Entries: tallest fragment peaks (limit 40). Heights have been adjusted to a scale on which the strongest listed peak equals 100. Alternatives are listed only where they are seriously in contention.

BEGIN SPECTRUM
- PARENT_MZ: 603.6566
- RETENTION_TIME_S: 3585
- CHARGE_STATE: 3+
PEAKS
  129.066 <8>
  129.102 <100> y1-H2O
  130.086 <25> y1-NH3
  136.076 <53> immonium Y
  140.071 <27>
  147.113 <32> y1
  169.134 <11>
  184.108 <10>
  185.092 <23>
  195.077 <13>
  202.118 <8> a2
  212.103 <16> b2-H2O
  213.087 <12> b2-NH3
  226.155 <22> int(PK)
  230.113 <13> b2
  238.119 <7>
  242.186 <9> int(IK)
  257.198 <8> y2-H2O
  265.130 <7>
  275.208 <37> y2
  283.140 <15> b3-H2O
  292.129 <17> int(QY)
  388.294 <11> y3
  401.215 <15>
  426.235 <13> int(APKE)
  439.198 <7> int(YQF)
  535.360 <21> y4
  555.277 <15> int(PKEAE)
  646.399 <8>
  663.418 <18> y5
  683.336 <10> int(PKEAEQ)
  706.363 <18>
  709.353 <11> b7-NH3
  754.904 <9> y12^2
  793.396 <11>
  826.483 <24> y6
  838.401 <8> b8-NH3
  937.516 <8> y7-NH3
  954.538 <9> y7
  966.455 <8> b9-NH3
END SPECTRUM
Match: QTAPKEAEQYQFIKK
Conf.: 99%
PTMs: none | Formula: C82H129N21O25 | Error: +0.6 ppm | Intensity explained: 77% | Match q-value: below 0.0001 | Source protein: Uncharacterized protein (LtaPh_3629800, A0A640KV11) | Position in protein: 60-74 | Organism: Leishmania tarentolae | Stretches of unproven order: Q1-T2, P4-E8

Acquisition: Species listed for the study: Leishmania tarentolae and Trypanosoma cruzi cruzi. Proteolysis was carried out with trypsin. Run on Q Exactive.